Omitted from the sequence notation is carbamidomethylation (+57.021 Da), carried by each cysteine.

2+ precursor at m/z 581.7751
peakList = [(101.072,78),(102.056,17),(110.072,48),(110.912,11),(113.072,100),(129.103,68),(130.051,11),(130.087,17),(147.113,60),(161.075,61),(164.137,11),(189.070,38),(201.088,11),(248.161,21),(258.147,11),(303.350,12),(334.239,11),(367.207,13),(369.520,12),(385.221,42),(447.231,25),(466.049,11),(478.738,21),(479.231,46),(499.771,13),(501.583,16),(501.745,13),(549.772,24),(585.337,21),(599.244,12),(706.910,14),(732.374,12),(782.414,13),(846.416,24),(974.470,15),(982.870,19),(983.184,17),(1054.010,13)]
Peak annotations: {"101.07": "imm. Q", "110.07": "imm. H", "129.10": "y1-H2O", "130.09": "y1-NH3", "147.11": "y1", "161.08": "a2", "189.07": "b2", "248.16": "y2", "367.21": "y3-H2O", "385.22": "y3", "478.74": "y8-H2O^2", "479.23": "y8-NH3^2", "549.77": "prec-CH4SO^2", "585.34": "y5", "732.37": "y6", "782.41": "y7-CH4SO", "846.42": "y7", "974.47": "y8"}
Leading candidate: GMQNM[+15.9949]SIHTK [0.99]
Modified residues: oxidation on M5; Molecular formula: C46H79N15O16S2; Calculated monoisotopic mass: 1161.5271 Da; Matched intensity: 63%; Protein match: Keratin, type II cytoskeletal 8 (KRT8, P05787); Organism: Homo sapiens

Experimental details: Source organism: Homo sapiens. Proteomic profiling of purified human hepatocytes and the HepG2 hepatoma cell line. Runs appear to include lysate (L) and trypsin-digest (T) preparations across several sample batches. Fragment ions were generated by HCD.